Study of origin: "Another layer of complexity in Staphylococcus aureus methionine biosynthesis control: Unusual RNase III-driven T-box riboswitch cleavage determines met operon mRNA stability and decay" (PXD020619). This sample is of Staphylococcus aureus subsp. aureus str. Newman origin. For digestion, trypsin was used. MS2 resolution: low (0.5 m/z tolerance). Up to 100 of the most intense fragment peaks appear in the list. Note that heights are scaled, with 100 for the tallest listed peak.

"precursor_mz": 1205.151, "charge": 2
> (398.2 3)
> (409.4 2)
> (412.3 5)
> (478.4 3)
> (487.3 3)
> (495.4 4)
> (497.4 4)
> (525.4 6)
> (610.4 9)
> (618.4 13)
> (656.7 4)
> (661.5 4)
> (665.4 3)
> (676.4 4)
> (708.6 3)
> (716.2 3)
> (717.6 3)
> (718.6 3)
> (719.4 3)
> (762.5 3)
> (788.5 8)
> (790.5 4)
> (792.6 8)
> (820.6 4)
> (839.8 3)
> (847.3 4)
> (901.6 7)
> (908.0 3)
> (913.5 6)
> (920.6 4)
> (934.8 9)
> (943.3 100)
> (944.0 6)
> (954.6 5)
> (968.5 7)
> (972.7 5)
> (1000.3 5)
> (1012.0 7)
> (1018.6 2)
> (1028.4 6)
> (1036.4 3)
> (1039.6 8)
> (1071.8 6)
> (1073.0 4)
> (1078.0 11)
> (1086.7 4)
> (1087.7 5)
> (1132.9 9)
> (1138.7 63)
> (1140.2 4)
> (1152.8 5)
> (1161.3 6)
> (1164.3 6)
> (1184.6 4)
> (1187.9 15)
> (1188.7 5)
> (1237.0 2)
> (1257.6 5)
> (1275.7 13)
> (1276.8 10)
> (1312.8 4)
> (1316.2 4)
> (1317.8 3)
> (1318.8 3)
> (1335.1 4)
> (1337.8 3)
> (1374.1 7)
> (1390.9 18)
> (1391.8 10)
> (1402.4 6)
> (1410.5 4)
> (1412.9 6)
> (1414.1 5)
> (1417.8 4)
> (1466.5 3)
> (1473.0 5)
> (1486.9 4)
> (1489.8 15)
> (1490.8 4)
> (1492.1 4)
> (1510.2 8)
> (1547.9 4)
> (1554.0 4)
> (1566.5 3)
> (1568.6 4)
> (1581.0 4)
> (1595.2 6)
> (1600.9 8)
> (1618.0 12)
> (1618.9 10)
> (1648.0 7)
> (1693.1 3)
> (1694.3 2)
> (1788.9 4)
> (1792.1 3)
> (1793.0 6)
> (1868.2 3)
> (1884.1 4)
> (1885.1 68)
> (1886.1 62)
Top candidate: AIAVGIPGIQVDGMDALAVYQATK(+8)
Probability correct: 99%
Alternatives: none in contention
Modifications: a heavy SILAC label on K24
Elemental formula: C101[13C]6H177N25[15N]2O33S
Species: Staphylococcus aureus
Observed mass: 2408.287 Da
Order not shown by the fragments: A1-A3, V4-G5, P7-I9, G13-M14, Y20-K24
Annotation:
m/z 618.4: y5
m/z 717.6: y6
m/z 788.5: y7
m/z 901.6: y8
m/z 972.7: y9
m/z 1087.7: y10
m/z 1275.7: y12
m/z 1390.9: y13
m/z 1489.8: y14
m/z 1618.0: y15
m/z 1885.1: y18
m/z 943.3: y18 2+
m/z 1078.0: y21 2+
m/z 412.3: b5
m/z 525.4: b6
m/z 792.6: b9
m/z 920.6: b10
m/z 1693.1: b18
m/z 1792.1: b19
m/z 954.6: y9-H2O
m/z 1257.6: y12-H2O
m/z 1600.9: y15-NH3
m/z 661.5: b8-H2O
m/z 497.4: a6
m/z 1276.8: y12 M+1
m/z 1391.8: y13 M+1
m/z 1618.9: y15 M+1
m/z 1694.3: b18 M+1
m/z 1886.1: y18 M+1